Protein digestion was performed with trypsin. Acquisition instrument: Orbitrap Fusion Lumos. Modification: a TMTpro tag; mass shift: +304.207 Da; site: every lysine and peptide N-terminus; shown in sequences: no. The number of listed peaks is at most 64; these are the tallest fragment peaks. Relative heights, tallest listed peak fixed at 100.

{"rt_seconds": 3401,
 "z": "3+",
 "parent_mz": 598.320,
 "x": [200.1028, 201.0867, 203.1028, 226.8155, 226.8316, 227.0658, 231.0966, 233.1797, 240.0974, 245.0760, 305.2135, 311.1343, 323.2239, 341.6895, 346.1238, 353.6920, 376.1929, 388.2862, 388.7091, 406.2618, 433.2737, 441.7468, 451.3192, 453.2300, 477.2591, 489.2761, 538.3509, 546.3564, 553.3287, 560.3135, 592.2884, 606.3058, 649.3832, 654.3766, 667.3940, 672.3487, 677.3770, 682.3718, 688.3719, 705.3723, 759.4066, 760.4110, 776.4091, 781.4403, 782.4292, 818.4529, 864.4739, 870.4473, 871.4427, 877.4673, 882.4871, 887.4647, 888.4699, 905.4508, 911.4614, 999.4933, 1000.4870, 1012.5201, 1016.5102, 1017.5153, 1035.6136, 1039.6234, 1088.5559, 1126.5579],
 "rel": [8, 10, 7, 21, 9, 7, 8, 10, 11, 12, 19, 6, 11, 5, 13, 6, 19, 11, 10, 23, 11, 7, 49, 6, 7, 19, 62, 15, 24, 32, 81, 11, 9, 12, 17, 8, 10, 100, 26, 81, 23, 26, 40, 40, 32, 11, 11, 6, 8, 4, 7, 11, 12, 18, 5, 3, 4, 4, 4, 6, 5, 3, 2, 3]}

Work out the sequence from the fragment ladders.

Precursor at m/z 598.320 and 3+, hence neutral mass 1791.938 Da.

y ions: C-terminus first, starting mass water plus a proton (19.018):
y1 451.3192: +432.3014 = K(+304.21)
y2 538.3509: +87.0317 = S
y3 667.3940: +129.0431 = E
y5 911.4614: +244.0674 = perhaps D + E (order unknown)
Between the last y ion and the whole peptide (MH+): 881.48 = an unread stretch

We read the b series from the N-terminus, starting from a proton (1.007):
b1 406.2618: +405.2545 = T with the terminal +304.21
b2 553.3287: +147.0669 = F
b3 682.3718: +129.0431 = E
b4 781.4403: +99.0685 = V
b5 882.4871: +101.0468 = T
b7 1126.5579: +244.0708 = perhaps D + E, or M(+15.99) + P (order unknown)
What remains between the final b ion and the whole peptide (MH+, less water)? 648.38 = an unread stretch

Partial sequence: TFEVT[244.0708 Da]ESK.

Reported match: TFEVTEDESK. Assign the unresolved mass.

244.0708: ED, 244.070 by calculation
The peptide's calculated mass is 1791.939 Da.

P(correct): 0.99
Peak identities:
451.3192,y1
538.3509,y2
667.3940,y3
911.4614,y5
406.2618,b1
553.3287,b2
682.3718,b3
781.4403,b4
882.4871,b5
1126.5579,b7
649.3832,y3-H2O
864.4739,b5-H2O
654.3766,a3
346.1238,int TED
305.2135,tag ion
Further peaks fit a co-eluting peptide: GDDLAEQAQALSNR, 3+, precursor 597.98. Ions: y3 376.1929, b2 477.2591, y4 489.2761, y5 560.3135, b3 592.2884, y6 688.3719, b4 705.3723, y7 759.4066, b5 776.4091, y8 887.4647, b6 905.4508, y9 1016.5102